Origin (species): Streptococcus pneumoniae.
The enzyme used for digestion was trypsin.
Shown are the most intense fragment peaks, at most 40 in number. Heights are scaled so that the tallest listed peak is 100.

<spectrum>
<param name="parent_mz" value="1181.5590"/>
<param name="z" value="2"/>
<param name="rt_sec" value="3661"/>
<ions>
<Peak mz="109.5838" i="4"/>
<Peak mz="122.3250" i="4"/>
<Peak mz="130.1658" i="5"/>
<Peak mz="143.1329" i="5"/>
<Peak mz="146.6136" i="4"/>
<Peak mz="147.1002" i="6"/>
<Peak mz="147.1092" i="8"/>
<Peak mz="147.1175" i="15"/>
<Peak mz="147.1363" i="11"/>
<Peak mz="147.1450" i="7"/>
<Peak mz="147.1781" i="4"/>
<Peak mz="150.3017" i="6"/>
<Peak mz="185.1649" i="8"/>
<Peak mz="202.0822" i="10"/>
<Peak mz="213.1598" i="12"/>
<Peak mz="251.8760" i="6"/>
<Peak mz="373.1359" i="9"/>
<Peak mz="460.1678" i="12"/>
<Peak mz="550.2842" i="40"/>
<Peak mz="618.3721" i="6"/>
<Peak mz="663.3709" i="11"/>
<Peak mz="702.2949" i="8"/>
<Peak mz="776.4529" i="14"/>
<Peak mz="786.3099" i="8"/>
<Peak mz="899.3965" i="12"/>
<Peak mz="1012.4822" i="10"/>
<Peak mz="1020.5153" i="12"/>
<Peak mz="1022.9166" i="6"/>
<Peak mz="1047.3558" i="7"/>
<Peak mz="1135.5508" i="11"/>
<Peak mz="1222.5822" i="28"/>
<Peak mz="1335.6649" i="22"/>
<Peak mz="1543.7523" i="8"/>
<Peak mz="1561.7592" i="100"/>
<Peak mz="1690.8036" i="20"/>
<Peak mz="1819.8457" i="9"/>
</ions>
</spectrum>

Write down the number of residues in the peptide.
A total of 22 residues.

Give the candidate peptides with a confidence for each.
VLSNEEEPELSDEDLIGSTSAK
Conf.: firm, 99%
Other candidates: none close

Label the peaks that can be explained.
185.1649 is a2, 202.0822 is internal-SN, 213.1598 is b2, 373.1359 is internal-NEE, 460.1678 is internal-SNEE, 550.2842 is y6, 663.3709 is y7, 776.4529 is y8, 1020.5153 is y10, 1135.5508 is y11, 1222.5822 is y12, 1335.6649 is y13, 1543.7523 is y15-H2O, 1561.7592 is y15, 1690.8036 is y16, 1819.8457 is y17

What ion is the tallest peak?
The ion observed at m/z 1561.7592 is y15. It represents the last 15 residues (PELSDEDLIGSTSAK), charge 1+.